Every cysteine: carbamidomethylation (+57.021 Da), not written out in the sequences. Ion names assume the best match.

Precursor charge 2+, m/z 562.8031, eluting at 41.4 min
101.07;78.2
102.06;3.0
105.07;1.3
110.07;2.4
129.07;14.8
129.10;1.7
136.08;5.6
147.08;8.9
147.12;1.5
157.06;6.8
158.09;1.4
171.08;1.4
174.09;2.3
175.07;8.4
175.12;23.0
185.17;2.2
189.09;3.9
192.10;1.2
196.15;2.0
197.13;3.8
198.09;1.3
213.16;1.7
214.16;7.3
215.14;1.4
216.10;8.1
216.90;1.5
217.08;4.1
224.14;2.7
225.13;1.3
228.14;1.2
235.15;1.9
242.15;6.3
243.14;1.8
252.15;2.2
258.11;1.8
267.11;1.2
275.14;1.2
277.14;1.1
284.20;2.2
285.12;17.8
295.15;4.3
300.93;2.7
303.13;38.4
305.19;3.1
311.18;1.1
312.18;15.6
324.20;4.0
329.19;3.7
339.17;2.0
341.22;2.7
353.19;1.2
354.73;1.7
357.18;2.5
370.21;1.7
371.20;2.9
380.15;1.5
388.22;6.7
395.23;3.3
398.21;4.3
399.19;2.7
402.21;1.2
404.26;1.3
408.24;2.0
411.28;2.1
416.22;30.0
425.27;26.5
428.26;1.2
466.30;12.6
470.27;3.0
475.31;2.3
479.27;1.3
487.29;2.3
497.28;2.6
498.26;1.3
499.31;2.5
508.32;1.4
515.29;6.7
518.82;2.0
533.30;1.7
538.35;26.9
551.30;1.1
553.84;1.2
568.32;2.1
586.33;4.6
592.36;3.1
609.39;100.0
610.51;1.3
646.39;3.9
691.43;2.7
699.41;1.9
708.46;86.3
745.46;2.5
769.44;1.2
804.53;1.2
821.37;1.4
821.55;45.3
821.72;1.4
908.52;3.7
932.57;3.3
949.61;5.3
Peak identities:
147.12: y(1) +K
404.26: y(4) +VTG
533.30: y(5) +E
646.39: y(6) +I
745.46: y(7) +V
908.52: y(8) +Y
217.08: b(2) +SE
380.15: b(3) +Y
129.10: y(1)-H2O
515.29: y(5)-H2O
189.09: a(2)
102.06: E immonium
136.08: Y immonium
Ranking:
  SEYVIEVTGK	90%
Precursor mass error: +13.8 ppm | Cleavages seen: 6 of 9 | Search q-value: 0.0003 | Source protein: Aspartate--tRNA(Asp/Asn) ligase (aspS, A0AAW9K0X2) | Organism: Carnobacterium maltaromaticum | Observed mass: 1123.592 Da | Residues whose order the peaks leave open: S1-E2, V7-G9
Looks chimeric with: SSQLVAIIHR (2+, m/z 562.34): b(2) 175.07, y(1) 175.12, b(3) 303.13, y(2) 312.18, b(4) 416.22, y(3) 425.27, y(4) 538.35, b(6) 586.33, y(5) 609.39, b(7) 699.41, y(6) 708.46, y(7) 821.55, y(8) 949.61

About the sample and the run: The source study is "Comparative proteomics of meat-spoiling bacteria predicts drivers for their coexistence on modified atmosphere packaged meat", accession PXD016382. Proteins were proteolysed with trypsin. Spectra were recorded on Q Exactive HF-X using HCD fragmentation.